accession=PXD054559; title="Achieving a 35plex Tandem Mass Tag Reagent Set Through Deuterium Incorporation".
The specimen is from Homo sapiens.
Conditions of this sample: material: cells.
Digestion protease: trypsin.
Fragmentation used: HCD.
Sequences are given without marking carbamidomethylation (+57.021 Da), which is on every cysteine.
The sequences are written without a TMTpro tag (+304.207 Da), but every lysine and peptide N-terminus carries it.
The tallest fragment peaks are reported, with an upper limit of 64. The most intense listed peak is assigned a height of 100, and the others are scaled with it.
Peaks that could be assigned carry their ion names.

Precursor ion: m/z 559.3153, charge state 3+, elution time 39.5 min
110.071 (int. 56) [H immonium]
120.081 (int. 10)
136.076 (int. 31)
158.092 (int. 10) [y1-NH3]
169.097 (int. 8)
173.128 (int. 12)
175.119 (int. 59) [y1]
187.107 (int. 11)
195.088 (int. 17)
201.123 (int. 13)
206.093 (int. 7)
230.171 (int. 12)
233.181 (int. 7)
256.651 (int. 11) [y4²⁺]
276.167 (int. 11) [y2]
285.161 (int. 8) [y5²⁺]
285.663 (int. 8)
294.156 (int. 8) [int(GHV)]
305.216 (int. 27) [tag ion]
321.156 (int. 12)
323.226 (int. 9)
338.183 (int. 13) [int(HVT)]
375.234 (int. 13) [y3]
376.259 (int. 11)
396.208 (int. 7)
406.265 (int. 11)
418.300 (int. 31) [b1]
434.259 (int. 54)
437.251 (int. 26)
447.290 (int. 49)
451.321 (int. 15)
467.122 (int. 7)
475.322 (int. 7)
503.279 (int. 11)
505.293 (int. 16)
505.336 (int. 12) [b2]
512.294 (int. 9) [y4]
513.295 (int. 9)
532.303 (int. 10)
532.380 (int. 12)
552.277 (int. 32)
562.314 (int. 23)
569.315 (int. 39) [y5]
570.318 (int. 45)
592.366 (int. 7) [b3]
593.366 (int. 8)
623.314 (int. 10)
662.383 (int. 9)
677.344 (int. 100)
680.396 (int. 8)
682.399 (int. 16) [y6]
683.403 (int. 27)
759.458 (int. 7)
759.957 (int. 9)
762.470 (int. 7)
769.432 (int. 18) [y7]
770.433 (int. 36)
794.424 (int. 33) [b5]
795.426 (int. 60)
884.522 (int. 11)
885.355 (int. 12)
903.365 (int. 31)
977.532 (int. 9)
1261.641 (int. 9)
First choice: ISSSDLSLGHVTR
Confidence in the match: 0.99
Precursor mass error: +0.9 ppm | Explained intensity: 31% | Bond coverage: 11 of 12 | Source protein: Sedoheptulokinase (SHPK, Q9UHJ6) | Residues whose order the peaks leave open: S4-D5